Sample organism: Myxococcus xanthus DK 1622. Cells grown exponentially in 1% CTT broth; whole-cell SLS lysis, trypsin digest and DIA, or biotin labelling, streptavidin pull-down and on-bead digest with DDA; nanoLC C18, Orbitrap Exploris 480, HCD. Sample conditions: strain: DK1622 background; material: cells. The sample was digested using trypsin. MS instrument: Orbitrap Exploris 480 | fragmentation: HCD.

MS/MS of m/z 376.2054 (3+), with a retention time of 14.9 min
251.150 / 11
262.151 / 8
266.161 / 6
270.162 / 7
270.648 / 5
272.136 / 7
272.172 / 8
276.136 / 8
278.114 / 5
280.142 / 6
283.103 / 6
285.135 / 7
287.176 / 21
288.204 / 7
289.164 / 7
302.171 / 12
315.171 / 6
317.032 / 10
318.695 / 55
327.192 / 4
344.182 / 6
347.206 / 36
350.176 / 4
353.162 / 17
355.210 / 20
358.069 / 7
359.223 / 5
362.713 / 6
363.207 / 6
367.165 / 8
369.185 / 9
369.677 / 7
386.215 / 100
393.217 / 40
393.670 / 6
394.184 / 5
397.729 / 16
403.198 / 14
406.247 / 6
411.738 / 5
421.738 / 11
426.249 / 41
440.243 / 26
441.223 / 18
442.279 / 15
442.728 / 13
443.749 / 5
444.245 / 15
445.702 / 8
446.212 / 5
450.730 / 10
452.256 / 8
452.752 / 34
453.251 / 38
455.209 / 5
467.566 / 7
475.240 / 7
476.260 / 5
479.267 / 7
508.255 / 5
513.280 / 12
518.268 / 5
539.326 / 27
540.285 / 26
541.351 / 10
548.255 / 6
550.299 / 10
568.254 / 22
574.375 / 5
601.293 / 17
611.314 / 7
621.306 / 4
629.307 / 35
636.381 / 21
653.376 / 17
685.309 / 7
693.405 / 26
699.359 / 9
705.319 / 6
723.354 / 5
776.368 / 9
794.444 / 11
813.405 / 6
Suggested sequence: GFQTGPLAHAK, very high, 99%
Modified residues: none; Molecular formula: C51H79N15O14; Precursor mass error: +1.1 ppm; Matched intensity: 30%; Backbone bonds with an ion: 6 of 10; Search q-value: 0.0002; Protein match: Glycogen synthase (glgA, Q1DCS0); Location: 152-162; Species: Myxococcus xanthus
Annotated peaks:
- AHA internal, 280.142
- y6^2+, 318.695
- y7^2+, 347.206
- y3, 355.210
- y8^2+, 397.729
- y4, 426.249
- y9-18^2+, 452.752
- y9-17^2+, 453.251
- y5, 539.326
- y6, 636.381
- y7, 693.405
- y8, 794.444